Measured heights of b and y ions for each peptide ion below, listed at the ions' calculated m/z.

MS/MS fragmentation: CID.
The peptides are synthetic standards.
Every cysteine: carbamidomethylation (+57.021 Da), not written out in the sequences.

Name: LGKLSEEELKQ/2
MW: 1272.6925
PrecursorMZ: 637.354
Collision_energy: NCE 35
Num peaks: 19
299.208 9 b_3+
388.255 12 y_3+
412.292 34 b_4+
488.253 3 y_8++
499.324 16 b_5+
500.271 6 b_9++
517.298 13 y_4+
552.301 20 y_9++
564.319 5 b_10++
580.812 53 y_10++
628.366 100 b_6+
646.341 6 y_5+
757.409 24 b_7+
775.383 10 y_6+
862.415 43 y_7+
886.452 26 b_8+
975.499 26 y_8+
1103.594 1 y_9+
1160.616 2 y_10+

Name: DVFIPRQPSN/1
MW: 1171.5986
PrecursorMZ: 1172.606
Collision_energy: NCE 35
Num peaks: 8
445.204 1 y_4+
698.358 8 y_6+
728.409 15 b_6+
811.442 3 y_7+
856.468 14 b_7+
958.510 5 y_8+
1040.552 74 b_9+
1057.579 100 y_9+

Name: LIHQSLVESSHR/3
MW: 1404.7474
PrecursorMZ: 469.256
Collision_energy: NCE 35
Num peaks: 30
156.593 4 y_2++
175.119 8 y_1+
200.109 6 y_3++
227.175 10 b_2+
243.625 11 y_4++
290.166 6 b_5++
308.146 6 y_5++
312.178 8 y_2+
346.708 10 b_6++
357.680 20 y_6++
364.234 11 b_3+
396.242 8 b_7++
399.210 14 y_3+
414.222 3 y_7++
457.738 41 y_8++
460.764 76 b_8++
486.242 39 y_4+
492.293 7 b_4+
504.280 1 b_9++
521.767 17 y_9++
579.325 7 b_5+
590.297 100 y_10++
615.284 68 y_5+
616.325 18 b_11++
646.839 4 y_11++
692.409 28 b_6+
714.353 15 y_6+
791.477 14 b_7+
914.469 1 y_8+
1042.528 1 y_9+

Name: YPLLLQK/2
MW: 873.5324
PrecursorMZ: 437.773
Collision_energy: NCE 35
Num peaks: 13
147.113 4 y_1+
261.123 14 b_2+
275.171 2 y_2+
307.715 3 y_5++
356.242 100 y_6++
374.207 4 b_3+
388.255 11 y_3+
487.292 4 b_4+
501.340 16 y_4+
600.376 3 b_5+
614.424 61 y_5+
711.476 41 y_6+
728.434 6 b_6+

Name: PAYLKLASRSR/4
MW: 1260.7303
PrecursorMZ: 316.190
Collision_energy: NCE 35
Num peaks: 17
169.097 5 b_2+
230.473 13 y_6+++
253.146 6 y_4++
273.172 2 y_7+++
287.173 3 b_5++
288.664 49 y_5++
332.160 15 b_3+
343.715 4 b_6++
345.206 100 y_6++
365.221 26 y_9+++
388.900 87 y_10+++
409.254 19 y_7++
418.252 2 y_3+
445.245 7 b_4+
465.796 12 y_8++
547.327 2 y_9++
573.340 2 b_5+

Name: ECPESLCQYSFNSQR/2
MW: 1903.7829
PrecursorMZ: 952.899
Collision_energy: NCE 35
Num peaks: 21
390.210 6 y_3+
504.252 13 y_4+
516.176 2 b_4+
651.321 15 y_5+
716.292 6 b_6+
738.353 24 y_6+
808.362 100 y_13++
876.323 3 b_7+
888.377 10 y_14++
901.416 23 y_7+
1004.381 4 b_8+
1029.475 14 y_8+
1167.445 5 b_9+
1189.505 39 y_9+
1254.477 5 b_10+
1302.590 6 y_10+
1389.622 18 y_11+
1401.545 4 b_11+
1515.588 3 b_12+
1615.717 11 y_13+
1730.678 1 b_14+

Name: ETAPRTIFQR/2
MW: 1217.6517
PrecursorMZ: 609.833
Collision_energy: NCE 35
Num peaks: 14
175.119 5 y_1+
303.178 3 y_2+
450.246 19 y_3+
459.269 10 y_7++
494.788 9 y_8++
545.312 100 y_9++
555.289 3 b_5+
563.330 5 y_4+
656.336 1 b_6+
664.378 9 y_5+
769.420 4 b_7+
916.489 6 b_8+
917.532 4 y_7+
1044.547 13 b_9+

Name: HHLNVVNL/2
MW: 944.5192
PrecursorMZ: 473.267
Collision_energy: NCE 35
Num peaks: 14
246.145 24 y_2+
275.125 2 b_2+
301.164 2 b_5++
345.213 8 y_3+
350.698 9 b_6++
388.209 2 b_3+
407.720 100 b_7++
444.282 2 y_4+
502.252 3 b_4+
558.325 1 y_5+
601.320 18 b_5+
700.389 55 b_6+
808.468 7 y_7+
814.432 5 b_7+

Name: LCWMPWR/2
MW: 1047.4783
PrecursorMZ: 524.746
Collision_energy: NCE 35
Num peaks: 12
175.119 2 y_1+
274.122 34 b_2+
361.198 4 y_2+
388.189 4 y_5++
458.251 38 y_3+
460.201 20 b_3+
468.204 18 y_6++
589.292 22 y_4+
591.242 13 b_4+
775.371 100 y_5+
874.374 2 b_6+
935.401 2 y_6+